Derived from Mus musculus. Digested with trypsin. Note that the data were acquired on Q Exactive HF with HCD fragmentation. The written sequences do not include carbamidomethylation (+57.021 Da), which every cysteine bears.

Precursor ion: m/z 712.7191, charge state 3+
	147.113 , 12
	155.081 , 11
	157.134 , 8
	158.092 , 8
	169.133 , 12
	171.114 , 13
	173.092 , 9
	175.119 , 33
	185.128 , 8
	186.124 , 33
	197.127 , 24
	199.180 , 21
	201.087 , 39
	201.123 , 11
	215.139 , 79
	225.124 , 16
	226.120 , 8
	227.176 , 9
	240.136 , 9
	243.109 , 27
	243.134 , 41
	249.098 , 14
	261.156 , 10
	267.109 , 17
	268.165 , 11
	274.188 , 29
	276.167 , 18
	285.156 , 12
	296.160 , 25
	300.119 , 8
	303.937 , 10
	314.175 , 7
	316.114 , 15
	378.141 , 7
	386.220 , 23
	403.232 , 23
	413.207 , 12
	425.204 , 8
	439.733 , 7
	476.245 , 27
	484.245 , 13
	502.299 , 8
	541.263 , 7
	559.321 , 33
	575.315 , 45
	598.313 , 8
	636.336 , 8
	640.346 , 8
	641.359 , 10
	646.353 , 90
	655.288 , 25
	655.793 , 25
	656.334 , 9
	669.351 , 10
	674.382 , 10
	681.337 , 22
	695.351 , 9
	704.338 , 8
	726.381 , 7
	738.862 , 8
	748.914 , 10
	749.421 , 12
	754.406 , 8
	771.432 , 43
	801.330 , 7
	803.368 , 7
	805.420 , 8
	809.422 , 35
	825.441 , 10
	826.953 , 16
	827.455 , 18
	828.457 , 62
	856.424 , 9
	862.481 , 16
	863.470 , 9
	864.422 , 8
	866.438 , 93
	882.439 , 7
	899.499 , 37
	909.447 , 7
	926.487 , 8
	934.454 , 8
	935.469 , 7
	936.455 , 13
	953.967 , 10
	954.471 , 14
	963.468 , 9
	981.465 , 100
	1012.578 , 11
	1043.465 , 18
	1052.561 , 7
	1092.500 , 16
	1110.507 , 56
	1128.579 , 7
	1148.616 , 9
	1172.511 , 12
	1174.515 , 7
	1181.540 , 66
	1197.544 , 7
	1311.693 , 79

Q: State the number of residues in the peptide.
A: 22 amino acid residues.

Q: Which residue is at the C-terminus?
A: R = arginine.

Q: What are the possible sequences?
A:
1. AVNQAGVGKPSDLAGPVVAETR (prob. 99%)

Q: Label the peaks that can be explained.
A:
mz,ion
175.119,y1
276.167,y2
476.245,y4
575.315,y5
674.382,y6
771.432,y7
386.220,y7^2+
828.457,y8
899.499,y9
1012.578,y10
1311.693,y13
748.914,y15^2+
826.953,y17^2+
862.481,y18^2+
926.487,y19^2+
171.114,b2
285.156,b3
413.207,b4
484.245,b5
541.263,b6
640.346,b7
825.441,b9
158.092,y1-17
754.406,y7-17
226.120,AGP internal
300.119,PSD internal
749.421,y15^2+ isotope
827.455,y17^2+ isotope